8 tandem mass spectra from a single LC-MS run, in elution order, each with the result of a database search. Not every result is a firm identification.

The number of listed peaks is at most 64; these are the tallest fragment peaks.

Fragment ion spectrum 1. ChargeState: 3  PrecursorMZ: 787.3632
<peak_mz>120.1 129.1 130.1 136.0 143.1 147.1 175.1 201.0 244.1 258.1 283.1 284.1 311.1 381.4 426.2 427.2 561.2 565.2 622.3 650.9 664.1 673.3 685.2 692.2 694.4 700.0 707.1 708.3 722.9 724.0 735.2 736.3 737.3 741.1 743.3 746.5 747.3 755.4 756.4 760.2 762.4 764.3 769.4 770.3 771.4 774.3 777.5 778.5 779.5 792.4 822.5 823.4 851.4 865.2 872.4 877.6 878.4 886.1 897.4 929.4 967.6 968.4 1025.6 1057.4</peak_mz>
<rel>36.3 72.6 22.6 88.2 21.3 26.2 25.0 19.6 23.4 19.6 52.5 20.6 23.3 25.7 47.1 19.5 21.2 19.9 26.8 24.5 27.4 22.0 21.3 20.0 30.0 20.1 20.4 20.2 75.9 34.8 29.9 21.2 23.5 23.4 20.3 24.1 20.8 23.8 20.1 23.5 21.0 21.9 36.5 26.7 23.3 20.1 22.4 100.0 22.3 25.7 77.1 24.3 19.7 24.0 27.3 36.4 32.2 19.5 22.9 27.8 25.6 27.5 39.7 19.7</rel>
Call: YFDYQAQGSGGEQH[+57.0215]AVINYR
Chance of being right: 0.70
Alternatives: nothing close
Interpreted peaks:
* 120.1 = imm F
* 136.0 = imm Y
* 175.1 = y1
* 283.1 = a2 or y4++
* 311.1 = b2
* 426.2 = b3
* 561.2 = a4
* 565.2 = y4
* 622.3 = y10++
* 650.9 = y11++
* 664.1 = y5
* 694.4 = y12++
* 722.9 = y13++
* 735.2 = y6
* 760.2 = a6
* 822.5 = y15++
* 929.4 = y7
* 1025.6 = y18++
* 1057.4 = y8

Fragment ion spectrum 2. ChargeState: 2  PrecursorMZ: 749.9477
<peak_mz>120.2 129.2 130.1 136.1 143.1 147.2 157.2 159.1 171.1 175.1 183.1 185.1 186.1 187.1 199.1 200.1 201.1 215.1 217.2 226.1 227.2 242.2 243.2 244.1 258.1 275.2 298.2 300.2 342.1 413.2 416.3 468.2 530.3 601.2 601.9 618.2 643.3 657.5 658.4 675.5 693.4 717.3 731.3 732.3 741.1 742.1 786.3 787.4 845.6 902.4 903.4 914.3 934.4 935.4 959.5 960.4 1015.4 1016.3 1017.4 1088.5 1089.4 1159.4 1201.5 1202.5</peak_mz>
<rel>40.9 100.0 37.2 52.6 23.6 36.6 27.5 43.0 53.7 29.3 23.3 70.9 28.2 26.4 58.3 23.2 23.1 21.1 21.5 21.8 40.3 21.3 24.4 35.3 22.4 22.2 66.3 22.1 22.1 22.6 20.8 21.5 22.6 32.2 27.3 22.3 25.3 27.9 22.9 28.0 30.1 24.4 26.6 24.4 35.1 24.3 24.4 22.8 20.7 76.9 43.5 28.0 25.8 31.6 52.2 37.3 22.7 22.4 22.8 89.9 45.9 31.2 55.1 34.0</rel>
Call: LAILE[+57.0215]GQLESIKK
Chance of being right: 0.60
Alternatives: LAILEGQLE[+57.0215]SIKK, 0.10
Interpreted peaks for the leading candidate:
* 147.2 = y1
* 157.2 = a2
* 185.1 = b2
* 258.1 = y2-NH3
* 275.2 = y2
* 298.2 = b3
* 601.2 = y10++
* 693.4 = y12++
* 717.3 = y6
* 741.1 = precursor-H2O++
* 845.6 = y7
* 902.4 = y8
* 903.4 = y8 isotope
* 1088.5 = y9
* 1089.4 = y9 isotope
* 1201.5 = y10
* 1202.5 = y10 isotope

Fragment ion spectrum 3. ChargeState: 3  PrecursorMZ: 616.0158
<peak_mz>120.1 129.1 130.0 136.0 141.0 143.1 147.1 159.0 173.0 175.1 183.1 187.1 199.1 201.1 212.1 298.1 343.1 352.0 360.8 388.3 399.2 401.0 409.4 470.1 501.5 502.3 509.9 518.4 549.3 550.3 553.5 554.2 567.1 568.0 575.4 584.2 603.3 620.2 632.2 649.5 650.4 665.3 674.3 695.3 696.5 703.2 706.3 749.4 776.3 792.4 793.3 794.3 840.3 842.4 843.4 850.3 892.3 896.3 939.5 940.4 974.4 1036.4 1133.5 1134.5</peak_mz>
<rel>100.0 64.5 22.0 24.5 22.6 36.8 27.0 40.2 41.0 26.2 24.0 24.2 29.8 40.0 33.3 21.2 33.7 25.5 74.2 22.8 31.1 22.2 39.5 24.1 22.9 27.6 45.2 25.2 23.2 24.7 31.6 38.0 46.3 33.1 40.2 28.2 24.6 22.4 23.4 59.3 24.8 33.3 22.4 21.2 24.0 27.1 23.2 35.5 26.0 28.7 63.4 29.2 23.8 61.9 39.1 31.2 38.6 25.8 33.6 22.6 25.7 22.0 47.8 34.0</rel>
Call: ADPNWKPPPPAVLTLTK via the M+1 peak
Chance of being right: 0.99
Alternatives: nothing close
From protein: Protein disulfide-isomerase (A0A913XLJ2)
Residues the ladder does not order: A1-D2, P3-W5, P10-A11, L13-T16
Interpreted peaks:
* 147.1 = y1
* 159.0 = imm W
* 187.1 = b2
* 470.1 = y9++
* 502.3 = b9++
* 567.1 = y11++ or b5-NH3
* 575.4 = y5
* 584.2 = b5
* 674.3 = y6
* 695.3 = b6-NH3
* 842.4 = y8
* 843.4 = y8 isotope
* 850.3 = b16++
* 939.5 = y9
* 940.4 = y9 isotope
* 1036.4 = y10
* 1133.5 = y11
* 1134.5 = y11 isotope

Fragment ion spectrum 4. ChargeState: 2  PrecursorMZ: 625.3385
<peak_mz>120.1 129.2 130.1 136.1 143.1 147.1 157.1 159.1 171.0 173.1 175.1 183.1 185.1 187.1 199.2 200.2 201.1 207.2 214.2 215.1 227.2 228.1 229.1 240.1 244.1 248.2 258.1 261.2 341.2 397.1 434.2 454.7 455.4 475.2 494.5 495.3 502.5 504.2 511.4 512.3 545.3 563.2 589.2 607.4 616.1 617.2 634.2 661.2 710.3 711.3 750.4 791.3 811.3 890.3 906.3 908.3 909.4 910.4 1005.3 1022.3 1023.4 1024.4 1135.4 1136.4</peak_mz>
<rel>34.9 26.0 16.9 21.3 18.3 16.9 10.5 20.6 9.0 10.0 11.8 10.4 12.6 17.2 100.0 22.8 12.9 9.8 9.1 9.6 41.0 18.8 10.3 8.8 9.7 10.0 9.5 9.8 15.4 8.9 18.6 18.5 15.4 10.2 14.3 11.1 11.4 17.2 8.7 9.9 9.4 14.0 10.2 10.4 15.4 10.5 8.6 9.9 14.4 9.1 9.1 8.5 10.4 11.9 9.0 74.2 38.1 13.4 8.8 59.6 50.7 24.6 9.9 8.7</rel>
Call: IINPTFEWTK via the M+1 peak
Chance of being right: 0.99
Alternatives: nothing close
From protein: Lipoxygenase domain-containing protein (A0A913X8E2)
Residues the ladder does not order: none
Interpreted peaks:
* 120.1 = imm F
* 147.1 = y1
* 159.1 = imm W
* 199.2 = a2
* 227.2 = b2
* 248.2 = y2
* 341.2 = b3
* 434.2 = y3
* 454.7 = y7++
* 545.3 = y4-H2O
* 563.2 = y4
* 710.3 = y5
* 811.3 = y6
* 908.3 = y7
* 909.4 = y7 isotope
* 1022.3 = y8
* 1135.4 = y9
* 1136.4 = y9 isotope

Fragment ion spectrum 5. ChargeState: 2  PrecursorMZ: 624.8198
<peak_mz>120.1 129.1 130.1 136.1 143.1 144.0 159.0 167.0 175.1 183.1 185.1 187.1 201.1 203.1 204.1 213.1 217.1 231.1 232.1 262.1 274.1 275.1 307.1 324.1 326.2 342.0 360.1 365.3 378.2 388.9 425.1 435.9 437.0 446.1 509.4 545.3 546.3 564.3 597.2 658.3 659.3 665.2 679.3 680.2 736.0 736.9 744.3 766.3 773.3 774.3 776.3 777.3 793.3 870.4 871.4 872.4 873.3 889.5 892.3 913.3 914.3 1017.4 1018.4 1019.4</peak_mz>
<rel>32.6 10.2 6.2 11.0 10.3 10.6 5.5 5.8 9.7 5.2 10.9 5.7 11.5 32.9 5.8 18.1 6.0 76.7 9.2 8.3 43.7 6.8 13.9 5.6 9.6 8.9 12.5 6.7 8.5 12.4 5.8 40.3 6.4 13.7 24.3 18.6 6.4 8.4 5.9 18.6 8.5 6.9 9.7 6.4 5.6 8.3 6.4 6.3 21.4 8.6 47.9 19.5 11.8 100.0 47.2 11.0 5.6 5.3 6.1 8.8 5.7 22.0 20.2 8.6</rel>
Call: TEFPDIVGDVR via the M+1 peak
Chance of being right: 0.99
Alternatives: nothing close
From protein: Alanine--glyoxylate aminotransferase 2, mitochondrial (A0A913XKH8)
Residues the ladder does not order: T1-E2, G8-D9
Interpreted peaks:
* 120.1 = imm F
* 175.1 = y1
* 203.1 = a2
* 213.1 = b2-H2O
* 231.1 = b2
* 274.1 = y2
* 360.1 = b3-H2O
* 378.2 = b3 or y7-H2O++
* 435.9 = y8++
* 446.1 = y4
* 509.4 = y9++
* 545.3 = y5
* 546.3 = y5 isotope
* 658.3 = y6
* 659.3 = y6 isotope
* 773.3 = y7
* 774.3 = y7 isotope
* 870.4 = y8
* 871.4 = y8 isotope
* 1017.4 = y9

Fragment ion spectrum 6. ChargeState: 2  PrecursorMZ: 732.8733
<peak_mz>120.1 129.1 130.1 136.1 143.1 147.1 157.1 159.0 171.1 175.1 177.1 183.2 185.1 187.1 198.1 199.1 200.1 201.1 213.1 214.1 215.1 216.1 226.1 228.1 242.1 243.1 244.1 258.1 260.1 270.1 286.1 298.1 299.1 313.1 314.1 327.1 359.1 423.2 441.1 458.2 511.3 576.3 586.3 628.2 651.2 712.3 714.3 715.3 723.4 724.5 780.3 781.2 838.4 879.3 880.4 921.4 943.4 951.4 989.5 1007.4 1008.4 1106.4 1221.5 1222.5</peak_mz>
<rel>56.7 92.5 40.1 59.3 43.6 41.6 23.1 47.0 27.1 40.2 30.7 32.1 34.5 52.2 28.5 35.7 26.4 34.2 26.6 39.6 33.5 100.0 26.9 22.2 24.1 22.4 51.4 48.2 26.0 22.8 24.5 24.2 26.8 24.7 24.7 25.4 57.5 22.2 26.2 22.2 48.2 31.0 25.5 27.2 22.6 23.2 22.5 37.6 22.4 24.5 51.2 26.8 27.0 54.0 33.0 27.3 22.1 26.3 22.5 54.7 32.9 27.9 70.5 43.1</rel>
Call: [+57.0215]-SVDVQVEEVFTR
Chance of being right: 0.65
Alternatives: nothing close
Interpreted peaks:
* 120.1 = imm F
* 157.1 = y1-H2O
* 175.1 = y1
* 216.1 = a2
* 226.1 = b2-H2O
* 244.1 = b2
* 359.1 = b3
* 423.2 = y3
* 441.1 = b4-NH3
* 458.2 = b4
* 586.3 = b5
* 651.2 = y5
* 780.3 = y6
* 781.2 = y6 isotope
* 879.3 = y7
* 880.4 = y7 isotope
* 943.4 = b8
* 989.5 = y8-H2O
* 1007.4 = y8
* 1008.4 = y8 isotope
* 1106.4 = y9
* 1221.5 = y10
* 1222.5 = y10 isotope

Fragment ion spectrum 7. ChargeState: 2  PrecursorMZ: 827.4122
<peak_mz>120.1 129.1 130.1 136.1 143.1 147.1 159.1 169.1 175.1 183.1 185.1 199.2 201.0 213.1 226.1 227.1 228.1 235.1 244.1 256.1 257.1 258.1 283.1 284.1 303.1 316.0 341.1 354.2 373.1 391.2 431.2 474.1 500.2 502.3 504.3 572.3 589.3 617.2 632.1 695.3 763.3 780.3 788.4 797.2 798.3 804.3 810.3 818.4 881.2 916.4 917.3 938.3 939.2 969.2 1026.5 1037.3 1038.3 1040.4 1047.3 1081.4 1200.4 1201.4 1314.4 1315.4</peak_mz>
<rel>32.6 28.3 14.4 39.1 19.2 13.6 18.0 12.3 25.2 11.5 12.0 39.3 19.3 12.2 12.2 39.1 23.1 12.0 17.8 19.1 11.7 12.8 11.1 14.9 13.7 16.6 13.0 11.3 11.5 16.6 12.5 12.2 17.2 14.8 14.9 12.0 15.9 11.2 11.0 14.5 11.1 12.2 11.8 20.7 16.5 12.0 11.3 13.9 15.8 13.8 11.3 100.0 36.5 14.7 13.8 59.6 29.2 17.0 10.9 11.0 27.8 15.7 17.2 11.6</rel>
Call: LLLNYVGE[+57.0215]EFEDR
Chance of being right: 0.65
Alternatives: nothing close
Interpreted peaks:
* 120.1 = imm F
* 136.1 = imm Y
* 175.1 = y1
* 199.2 = a2
* 227.1 = b2
* 589.3 = a5
* 617.2 = b5
* 695.3 = y5
* 818.4 = precursor-H2O++
* 881.2 = y6
* 938.3 = y7
* 939.2 = y7 isotope
* 1037.3 = y8
* 1038.3 = y8 isotope
* 1200.4 = y9
* 1201.4 = y9 isotope
* 1314.4 = y10
* 1315.4 = y10 isotope

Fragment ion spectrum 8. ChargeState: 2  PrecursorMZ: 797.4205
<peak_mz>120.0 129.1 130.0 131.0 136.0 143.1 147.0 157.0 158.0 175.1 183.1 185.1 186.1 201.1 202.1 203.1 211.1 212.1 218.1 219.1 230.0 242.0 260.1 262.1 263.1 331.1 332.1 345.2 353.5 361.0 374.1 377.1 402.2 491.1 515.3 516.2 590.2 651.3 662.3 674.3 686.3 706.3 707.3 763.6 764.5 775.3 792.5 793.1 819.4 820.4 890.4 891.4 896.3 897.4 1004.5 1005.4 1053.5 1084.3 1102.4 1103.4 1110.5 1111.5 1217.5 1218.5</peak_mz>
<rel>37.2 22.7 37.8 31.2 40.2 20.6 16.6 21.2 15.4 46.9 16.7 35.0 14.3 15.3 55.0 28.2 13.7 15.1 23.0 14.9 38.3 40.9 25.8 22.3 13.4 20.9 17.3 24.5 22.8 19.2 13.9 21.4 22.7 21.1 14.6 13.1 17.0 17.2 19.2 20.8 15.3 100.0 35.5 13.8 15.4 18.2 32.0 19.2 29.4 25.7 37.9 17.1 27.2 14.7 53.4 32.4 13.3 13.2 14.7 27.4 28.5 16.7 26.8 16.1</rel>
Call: [+57.0215]-TAM[+15.9949]NVNDIFLAIAK
Chance of being right: 0.70
Alternatives: nothing close
Interpreted peaks:
* 120.0 = imm F
* 129.1 = y1-H2O
* 130.0 = y1-NH3
* 147.0 = y1
* 202.1 = a2
* 212.1 = b2-H2O
* 218.1 = y2
* 230.0 = b2
* 331.1 = y3
* 377.1 = b3
* 402.2 = y4
* 491.1 = b4
* 515.3 = y5
* 590.2 = b5
* 662.3 = y6
* 686.3 = b6-H2O
* 775.3 = y7
* 819.4 = b7
* 890.4 = y8
* 891.4 = y8 isotope
* 1004.5 = y9
* 1005.4 = y9 isotope
* 1103.4 = y10
* 1217.5 = y11
* 1218.5 = y11 isotope

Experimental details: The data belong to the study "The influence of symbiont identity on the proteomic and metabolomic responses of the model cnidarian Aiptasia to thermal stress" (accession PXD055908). The origin of the sample is Exaiptasia diaphana. The sample: material: host tissue fraction (symbionts removed). Protein digestion was performed with trypsin. Spectra from Orbitrap Fusion Lumos, fragmentation method HCD. The fragment scans are low resolution (about ±0.5 m/z).